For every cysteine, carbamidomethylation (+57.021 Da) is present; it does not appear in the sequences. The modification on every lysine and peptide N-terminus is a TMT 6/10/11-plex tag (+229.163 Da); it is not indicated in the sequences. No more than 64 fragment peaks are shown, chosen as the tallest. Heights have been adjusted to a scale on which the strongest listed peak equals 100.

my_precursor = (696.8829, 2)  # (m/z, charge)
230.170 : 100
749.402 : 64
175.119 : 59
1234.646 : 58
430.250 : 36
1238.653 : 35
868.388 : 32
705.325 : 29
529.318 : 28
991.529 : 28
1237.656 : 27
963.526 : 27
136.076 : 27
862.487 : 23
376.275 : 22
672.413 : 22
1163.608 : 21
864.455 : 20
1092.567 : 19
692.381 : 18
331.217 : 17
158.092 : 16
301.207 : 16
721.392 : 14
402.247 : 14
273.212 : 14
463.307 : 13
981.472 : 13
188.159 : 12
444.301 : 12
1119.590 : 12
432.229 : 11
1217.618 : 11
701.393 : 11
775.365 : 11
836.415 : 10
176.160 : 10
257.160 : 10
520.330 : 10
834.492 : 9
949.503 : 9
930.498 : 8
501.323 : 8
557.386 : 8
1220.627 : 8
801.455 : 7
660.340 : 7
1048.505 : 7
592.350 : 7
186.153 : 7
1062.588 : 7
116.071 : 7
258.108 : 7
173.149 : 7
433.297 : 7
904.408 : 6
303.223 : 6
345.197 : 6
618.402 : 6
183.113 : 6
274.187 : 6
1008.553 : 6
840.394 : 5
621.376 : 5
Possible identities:
#1 AEVYGIEQVR	fairly high
Modified residues: only the fixed ones
Formula: C59[13C]4H102N15[15N]O19
Share of listed intensity explained: 52%
Cleavages seen: 9 of 9
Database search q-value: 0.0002
Protein match: E1 ubiquitin-activating enzyme (Uba1, Q8T0L3)
Position in protein: 908-917
Neutral mass: 1391.751 Da
Order not fixed by the main ion series: none
Fragment ions:
mz,ion
175.12,y1
274.19,y2
402.25,y3
701.39,y6
864.46,y7
963.53,y8
1092.57,y9
301.21,b1
430.25,b2
529.32,b3
692.38,b4
749.40,b5
862.49,b6
991.53,b7
1119.59,b8
158.09,y1-NH3
257.16,y2-NH3
273.21,a1
501.32,a3
834.49,a6
258.11,int EQ
136.08,imm. Y
230.17,tag ion

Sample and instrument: The sample is from Drosophila melanogaster. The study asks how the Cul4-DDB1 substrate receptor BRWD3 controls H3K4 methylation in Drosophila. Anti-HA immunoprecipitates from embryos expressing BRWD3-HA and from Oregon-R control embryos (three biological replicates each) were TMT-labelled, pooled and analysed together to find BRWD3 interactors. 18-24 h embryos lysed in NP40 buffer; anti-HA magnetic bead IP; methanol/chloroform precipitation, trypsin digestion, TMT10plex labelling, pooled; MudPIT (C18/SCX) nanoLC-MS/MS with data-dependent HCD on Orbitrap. The sample: material: embryos; time: 18-24 h after egg laying; extract: anti-HA immunoprecipitation; mixed conditions: BRWD3-HA IP and Oregon-R control IP, 3 replicates each. Proteolysis: trypsin. Instrument: Orbitrap Fusion; fragmentation: HCD.